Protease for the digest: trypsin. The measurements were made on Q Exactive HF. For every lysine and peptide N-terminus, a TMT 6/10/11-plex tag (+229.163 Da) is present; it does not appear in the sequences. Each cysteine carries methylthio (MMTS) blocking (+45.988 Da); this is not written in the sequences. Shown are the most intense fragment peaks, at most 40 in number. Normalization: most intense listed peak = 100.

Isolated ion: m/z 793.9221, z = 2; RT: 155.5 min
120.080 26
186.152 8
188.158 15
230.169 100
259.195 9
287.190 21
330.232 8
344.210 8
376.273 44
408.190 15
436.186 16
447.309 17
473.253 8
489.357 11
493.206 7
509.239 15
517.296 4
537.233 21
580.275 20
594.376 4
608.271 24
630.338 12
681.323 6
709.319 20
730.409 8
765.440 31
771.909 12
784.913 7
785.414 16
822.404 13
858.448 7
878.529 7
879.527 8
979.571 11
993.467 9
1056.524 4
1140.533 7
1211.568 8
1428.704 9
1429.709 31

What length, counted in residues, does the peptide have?
Length: 11 residues.

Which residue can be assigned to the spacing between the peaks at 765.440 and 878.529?
The gap is 113.089, which matches leucine or isoleucine (L/I), residue mass 113.084.

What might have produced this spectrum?
GCTATLGNFAK
Match confidence: very strong

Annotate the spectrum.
{"120.080": "imm(F)", "230.169": "whole tag", "259.195": "a(1)", "287.190": "b(1)", "376.273": "y(1)", "408.190": "a(2)", "436.186": "b(2)", "447.309": "y(2)", "509.239": "a(3)", "517.296": "y(8)-NH3++", "537.233": "b(3)", "580.275": "a(4)", "594.376": "y(3)", "608.271": "b(4)", "681.323": "a(5)", "709.319": "b(5)", "765.440": "y(5)", "784.913": "p-H2O++", "785.414": "p-NH3++", "822.404": "b(6)", "878.529": "y(6)", "879.527": "y(6) 13C", "979.571": "y(7)", "993.467": "b(8)", "1140.533": "b(9)", "1211.568": "b(10)"}

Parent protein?
Small ribosomal subunit protein uS5 (Rps2, P25444, Mus musculus), residues 228 to 238; number of other genes with the same peptide: 11.

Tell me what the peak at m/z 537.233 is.
The peak at m/z 537.233 is b(3): the first 3 residues (GCT), charge 1+.